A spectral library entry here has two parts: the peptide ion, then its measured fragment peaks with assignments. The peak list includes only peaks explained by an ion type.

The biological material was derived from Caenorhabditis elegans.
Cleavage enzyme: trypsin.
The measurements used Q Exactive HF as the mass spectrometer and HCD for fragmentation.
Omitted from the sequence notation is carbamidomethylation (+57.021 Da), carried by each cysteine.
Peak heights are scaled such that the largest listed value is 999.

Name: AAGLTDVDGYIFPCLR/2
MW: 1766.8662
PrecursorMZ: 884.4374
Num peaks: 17
143.117 295 int(GL-CO)
171.113 112 int(GL)
175.118 170 y1
200.104 549 b3
242.149 129 int(AGL)
285.192 420 a4
313.187 85 b4
387.187 86 int(GLTD)
528.259 122 y4-NH3
545.287 838 y4
692.351 701 y5
805.437 422 y6
1025.519 939 y8
1140.555 999 y9
1239.625 404 y10
1354.652 414 y11
1455.691 499 y12
Certainty: confident

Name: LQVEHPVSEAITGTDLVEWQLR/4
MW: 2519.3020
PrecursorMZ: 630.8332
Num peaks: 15
175.119 207 y1
201.123 91 int(VE-CO)
229.117 54 int(VE)
242.150 252 b2
288.203 74 y2
375.151 291 int(TGTD)
416.261 206 y3
545.780 73 b10 2+
602.342 649 y4
607.319 66 b5
731.385 999 y5
830.452 606 y6
943.540 57 y7
1019.517 80 b9
1203.634 234 b11
Certainty: confident